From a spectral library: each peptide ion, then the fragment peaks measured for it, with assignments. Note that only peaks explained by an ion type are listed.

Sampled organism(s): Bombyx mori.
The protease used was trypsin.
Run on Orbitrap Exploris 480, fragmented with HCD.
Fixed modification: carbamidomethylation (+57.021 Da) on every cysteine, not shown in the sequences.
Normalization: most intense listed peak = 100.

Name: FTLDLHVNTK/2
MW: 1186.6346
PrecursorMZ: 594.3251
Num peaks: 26
129.103 32 y(1)-H2O
130.087 34 y(1)-NH3
147.113 42 y(1)
187.145 31 internal TL-CO
215.140 9 internal TL
221.129 100 a(2)
229.119 9 internal LD
231.113 37 b(2)-H2O
248.161 18 y(2)
249.124 45 b(2)
330.167 15 internal TLD
344.198 11 b(3)-H2O
362.204 35 b(3)
366.178 23 internal DLH
413.725 10 b(7)²⁺
461.273 38 y(4)
465.248 15 internal DLHV
470.268 18 y(8)²⁺
477.236 12 b(4)
479.263 21 internal LDLH
520.793 14 y(9)²⁺
598.332 46 y(5)
711.417 35 y(6)
826.442 65 b(7)
939.530 50 y(8)
1040.583 19 y(9)
Conf.: very strong, 99%